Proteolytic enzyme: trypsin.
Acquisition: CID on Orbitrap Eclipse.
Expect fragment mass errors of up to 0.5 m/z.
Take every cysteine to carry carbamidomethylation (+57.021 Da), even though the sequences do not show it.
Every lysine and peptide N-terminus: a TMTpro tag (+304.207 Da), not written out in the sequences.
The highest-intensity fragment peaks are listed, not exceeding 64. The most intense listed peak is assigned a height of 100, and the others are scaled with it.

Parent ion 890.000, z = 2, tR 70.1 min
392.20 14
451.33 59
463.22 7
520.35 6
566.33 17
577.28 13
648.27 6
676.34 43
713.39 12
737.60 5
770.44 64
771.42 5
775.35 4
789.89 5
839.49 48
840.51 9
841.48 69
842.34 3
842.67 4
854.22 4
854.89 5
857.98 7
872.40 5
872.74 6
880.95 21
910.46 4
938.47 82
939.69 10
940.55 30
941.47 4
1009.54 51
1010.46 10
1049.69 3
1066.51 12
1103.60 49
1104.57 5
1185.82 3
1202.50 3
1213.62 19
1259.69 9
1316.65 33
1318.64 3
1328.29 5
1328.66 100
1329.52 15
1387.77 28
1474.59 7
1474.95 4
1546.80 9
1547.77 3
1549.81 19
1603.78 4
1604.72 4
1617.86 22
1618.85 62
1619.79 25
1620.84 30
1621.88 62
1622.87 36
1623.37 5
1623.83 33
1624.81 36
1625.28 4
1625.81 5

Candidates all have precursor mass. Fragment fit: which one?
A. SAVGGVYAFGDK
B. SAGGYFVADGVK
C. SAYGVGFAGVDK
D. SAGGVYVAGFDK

D fits best. Matched b and y ions: 15 for A, 10 for B, 11 for C and 22 for D.

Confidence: 0.99
Explained peaks: b1 = 392.20, y1 = 451.33, b2 = 463.22, b3 = 520.35, y2 = 566.33, b4 = 577.28, a5 = 648.27, b5 = 676.34, y3 = 713.39, y4 = 770.44, y4 13C = 771.42, b6 = 839.49, b6 13C = 840.51, y5 = 841.48, y5 13C = 842.34, p-H2O(2+) = 880.95, a7 = 910.46, b7 = 938.47, y6 = 940.55, y6 13C = 941.47, b8 = 1009.54, b8 13C = 1010.46, b9 = 1066.51, y7 = 1103.60, y7 13C = 1104.57, b10 = 1213.62, y9 = 1259.69, y10 = 1316.65, b11 = 1328.66, b11 13C = 1329.52, y11 = 1387.77